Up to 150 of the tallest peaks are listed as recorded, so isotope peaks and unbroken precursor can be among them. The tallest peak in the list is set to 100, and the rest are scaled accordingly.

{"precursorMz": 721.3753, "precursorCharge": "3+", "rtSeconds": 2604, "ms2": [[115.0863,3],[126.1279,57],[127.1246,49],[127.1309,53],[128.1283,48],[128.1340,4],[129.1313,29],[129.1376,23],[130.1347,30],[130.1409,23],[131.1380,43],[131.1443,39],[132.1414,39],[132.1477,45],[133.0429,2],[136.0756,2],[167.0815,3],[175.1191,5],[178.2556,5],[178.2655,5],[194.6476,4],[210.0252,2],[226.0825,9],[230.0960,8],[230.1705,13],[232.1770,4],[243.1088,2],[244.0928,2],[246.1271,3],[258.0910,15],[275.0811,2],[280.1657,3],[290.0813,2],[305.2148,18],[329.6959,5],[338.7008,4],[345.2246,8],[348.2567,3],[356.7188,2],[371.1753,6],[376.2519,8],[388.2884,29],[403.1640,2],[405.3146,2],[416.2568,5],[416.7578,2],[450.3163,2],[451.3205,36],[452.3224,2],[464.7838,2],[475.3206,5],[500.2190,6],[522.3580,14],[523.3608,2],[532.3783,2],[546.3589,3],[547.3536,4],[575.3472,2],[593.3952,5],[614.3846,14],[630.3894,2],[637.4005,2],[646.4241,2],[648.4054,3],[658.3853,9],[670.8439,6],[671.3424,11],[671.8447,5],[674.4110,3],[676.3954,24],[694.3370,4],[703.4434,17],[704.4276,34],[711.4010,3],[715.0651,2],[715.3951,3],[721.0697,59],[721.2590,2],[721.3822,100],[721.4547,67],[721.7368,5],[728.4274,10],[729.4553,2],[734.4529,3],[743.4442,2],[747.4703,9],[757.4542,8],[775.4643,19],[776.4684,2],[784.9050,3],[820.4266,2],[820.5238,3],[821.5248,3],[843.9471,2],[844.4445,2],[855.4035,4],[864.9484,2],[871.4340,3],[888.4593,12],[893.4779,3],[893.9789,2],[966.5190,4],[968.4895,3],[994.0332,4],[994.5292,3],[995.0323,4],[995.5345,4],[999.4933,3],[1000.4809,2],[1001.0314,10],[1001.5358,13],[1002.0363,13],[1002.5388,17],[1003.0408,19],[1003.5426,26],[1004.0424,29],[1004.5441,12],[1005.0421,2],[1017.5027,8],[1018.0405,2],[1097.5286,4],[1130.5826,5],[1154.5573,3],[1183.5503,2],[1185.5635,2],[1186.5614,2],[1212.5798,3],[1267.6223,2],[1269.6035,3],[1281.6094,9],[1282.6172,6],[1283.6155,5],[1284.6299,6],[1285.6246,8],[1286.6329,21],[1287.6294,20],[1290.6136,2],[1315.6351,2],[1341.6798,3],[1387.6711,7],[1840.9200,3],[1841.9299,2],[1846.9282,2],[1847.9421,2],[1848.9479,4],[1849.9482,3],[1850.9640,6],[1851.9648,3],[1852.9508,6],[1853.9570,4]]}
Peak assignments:
m/z 126.1279: tag reporter
m/z 127.1246: tag reporter
m/z 127.1309: tag reporter
m/z 128.1283: tag reporter
m/z 128.1340: tag reporter
m/z 129.1313: tag reporter
m/z 129.1376: tag reporter
m/z 130.1347: tag reporter
m/z 130.1409: tag reporter
m/z 131.1380: tag reporter
m/z 131.1443: tag reporter
m/z 132.1414: tag reporter
m/z 132.1477: tag reporter
m/z 133.0429: imm C(cam)
m/z 136.0756: imm Y
m/z 226.0825: b2-H2O
m/z 244.0928: b2
m/z 305.2148: tag ion
m/z 329.6959: b3-H2O++
m/z 338.7008: b3++
m/z 371.1753: PC(+57.02)L internal
m/z 403.1640: C(+57.02)LE internal
m/z 451.3205: y1
m/z 452.3224: y1 13C
m/z 500.2190: PC(+57.02)LE internal
m/z 614.3846: y2
m/z 646.4241: NK(+304.21)V internal
m/z 648.4054: a3
m/z 658.3853: b3-H2O
m/z 676.3954: b3
m/z 694.3370: y8++
m/z 711.4010: y3-NH3
m/z 721.3822: p+++
m/z 728.4274: y3
m/z 747.4703: a4
m/z 757.4542: b4-H2O
m/z 775.4643: b4
m/z 776.4684: b4 13C
m/z 871.4340: y4-NH3
m/z 888.4593: y4
m/z 999.4933: y5-H2O
m/z 1000.4809: y5-NH3
m/z 1017.5027: y5
m/z 1130.5826: y6
m/z 1290.6136: y7
m/z 1387.6711: y8
Top candidate: ENK(+304.21)VPC(+57.02)LEC(+57.02)NYK(+304.21)
How sure: 90%
Chemical formula: C81[13C]14H154N20[15N]4O28S2
Theoretical neutral mass: 2161.1157 Da
Mass error: -5.4 ppm
Protein: Titin (Ttn, A2ASS6)
Protein positions: 30679-30690
Taxon: Mus musculus
Order not shown by the fragments: E1-N2

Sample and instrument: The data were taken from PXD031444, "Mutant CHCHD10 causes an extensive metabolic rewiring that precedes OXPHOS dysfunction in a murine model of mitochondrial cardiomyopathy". Origin (species): Mus musculus. Recorded for this sample: material: heart. The sample was digested using trypsin. Spectra were recorded on Orbitrap Fusion Lumos using HCD fragmentation.